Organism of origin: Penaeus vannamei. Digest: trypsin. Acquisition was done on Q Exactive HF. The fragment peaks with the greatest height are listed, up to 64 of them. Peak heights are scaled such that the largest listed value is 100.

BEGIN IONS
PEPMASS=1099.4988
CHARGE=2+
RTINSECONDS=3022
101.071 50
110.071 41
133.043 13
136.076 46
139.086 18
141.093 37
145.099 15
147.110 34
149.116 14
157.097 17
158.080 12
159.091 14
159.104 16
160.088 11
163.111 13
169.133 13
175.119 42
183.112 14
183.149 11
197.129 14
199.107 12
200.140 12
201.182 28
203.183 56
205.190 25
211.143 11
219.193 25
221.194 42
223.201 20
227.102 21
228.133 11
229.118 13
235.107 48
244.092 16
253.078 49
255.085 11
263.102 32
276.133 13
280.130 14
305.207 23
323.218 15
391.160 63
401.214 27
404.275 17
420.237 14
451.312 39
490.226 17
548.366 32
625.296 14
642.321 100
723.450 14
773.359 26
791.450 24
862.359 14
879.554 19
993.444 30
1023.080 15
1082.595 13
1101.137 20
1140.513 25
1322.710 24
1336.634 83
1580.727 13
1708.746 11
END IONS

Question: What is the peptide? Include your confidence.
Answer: DFQVENEPVFGYMPGSPER (near certain, 99%)

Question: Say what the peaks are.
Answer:
| m/z | ion |
|---|---|
| 101.071 | imm(Q) |
| 136.076 | imm(Y) |
| 175.119 | y1 |
| 235.107 | a2 |
| 263.102 | b2 |
| 391.160 | b3 |
| 401.214 | y3 |
| 490.226 | b4 |
| 625.296 | y6-NH3 |
| 642.321 | y6 |
| 773.359 | y7 |
| 862.359 | b7 |
| 993.444 | y9 |
| 1140.513 | y10 |
| 1336.634 | y12 |
| 1708.746 | y15 |

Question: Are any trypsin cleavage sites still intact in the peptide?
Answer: No site was missed.

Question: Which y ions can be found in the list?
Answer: y1, y3, y6, y7, y9, y10, y12 and y15.

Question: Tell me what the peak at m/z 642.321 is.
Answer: The identity of the m/z 642.321 peak is y6: the last 6 residues (PGSPER), charge 1+.

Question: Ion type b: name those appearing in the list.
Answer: b2, b3, b4 and b7.